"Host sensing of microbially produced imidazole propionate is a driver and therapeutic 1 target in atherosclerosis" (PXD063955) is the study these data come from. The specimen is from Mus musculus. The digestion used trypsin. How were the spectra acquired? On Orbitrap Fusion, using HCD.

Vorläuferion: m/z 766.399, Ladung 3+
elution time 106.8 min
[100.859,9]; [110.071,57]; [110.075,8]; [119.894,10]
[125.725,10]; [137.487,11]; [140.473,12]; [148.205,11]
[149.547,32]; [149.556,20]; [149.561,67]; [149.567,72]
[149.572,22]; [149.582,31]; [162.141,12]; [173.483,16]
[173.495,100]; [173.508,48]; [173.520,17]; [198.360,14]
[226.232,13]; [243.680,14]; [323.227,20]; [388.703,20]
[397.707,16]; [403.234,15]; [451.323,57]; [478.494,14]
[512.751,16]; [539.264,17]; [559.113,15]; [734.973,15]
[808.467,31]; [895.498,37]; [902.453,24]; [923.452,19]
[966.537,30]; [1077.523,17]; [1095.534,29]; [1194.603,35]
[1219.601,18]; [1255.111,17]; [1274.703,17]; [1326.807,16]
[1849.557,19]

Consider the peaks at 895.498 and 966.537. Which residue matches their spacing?
The residue matching the gap of 71.039 is alanine (A), residue mass 71.037.

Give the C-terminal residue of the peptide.
Lysine, written K.

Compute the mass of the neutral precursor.
2296.175 Da. Working: subtract the proton mass 1.00728 from the m/z, then multiply by 3.

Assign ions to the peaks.
451.323 y1, 808.467 y4, 895.498 y5, 966.537 y6, 923.452 b5, 1095.534 b7, 1194.603 b8, 1077.523 b7-18, 110.071 imm(H)

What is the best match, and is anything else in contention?
#1 (tmtpro)-EC(cam)TVETAVHASGWNK(tmtpro)	very high

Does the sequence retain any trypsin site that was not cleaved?
Zero missed sites.

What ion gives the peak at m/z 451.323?
The peak at m/z 451.323 comes from y1, that is, the last residue (K), charge 1+.

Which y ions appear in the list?
y1, y4, y5 and y6.